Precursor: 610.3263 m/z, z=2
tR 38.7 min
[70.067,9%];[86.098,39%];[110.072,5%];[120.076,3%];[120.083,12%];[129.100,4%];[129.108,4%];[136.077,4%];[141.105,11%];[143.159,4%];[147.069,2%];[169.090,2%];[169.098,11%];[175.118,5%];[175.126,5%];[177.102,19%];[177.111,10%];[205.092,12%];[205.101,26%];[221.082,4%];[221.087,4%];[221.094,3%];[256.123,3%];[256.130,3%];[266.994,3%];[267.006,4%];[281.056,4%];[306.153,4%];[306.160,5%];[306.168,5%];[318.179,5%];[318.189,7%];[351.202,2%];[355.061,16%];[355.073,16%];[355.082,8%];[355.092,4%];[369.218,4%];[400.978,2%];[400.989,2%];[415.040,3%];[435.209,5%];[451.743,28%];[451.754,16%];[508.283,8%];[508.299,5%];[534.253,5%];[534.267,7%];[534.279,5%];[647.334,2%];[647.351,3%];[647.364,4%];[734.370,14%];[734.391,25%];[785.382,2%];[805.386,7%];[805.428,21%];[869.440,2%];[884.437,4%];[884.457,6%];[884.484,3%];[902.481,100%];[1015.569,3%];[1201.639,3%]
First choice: GFLPASLVEMR (firm, 99%)
Chemical formula: C55H90N14O15S | Calculated monoisotopic mass: 1218.6431 Da | Precursor error: -4.1 ppm | Share of listed intensity explained: 59% | Bonds covered: 9 of 10 | Precursor neutral mass: 1218.638 Da | Order taken from the database: G1-F2
Annotated peaks:
175.118,y1 +R
306.160,y2 +M
435.209,y3 +E
534.267,y4 +V
647.351,y5 +L
734.391,y6 +S
805.428,y7 +A
902.481,y8 +P
451.743,y8²⁺
1015.569,y9 +L
508.283,y9²⁺
205.101,b2 +GF
318.179,b3 +L
884.457,y8-H2O
177.102,a2
169.098,internal-PA
256.130,internal-PAS
70.067,P immonium
86.098,L/I immonium
120.083,F immonium

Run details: The sample material stems from Streptomyces globisporus. Streptomyces isolates from the rhizosphere of wild medicinal plants are screened for novel bioactive compounds, with shotgun proteomics used to support discovery and characterization. Isolates were grown in ISP-4 broth for three days and their intracellular proteins were profiled. The sample: material: mycelium; setting: rhizosphere isolate of wild medicinal plants; medium: ISP-4 broth; time: 3 days growth; extract: intracellular proteins, tryptic digest. The proteins underwent trypsin digestion. The spectra were recorded on TripleTOF 5600.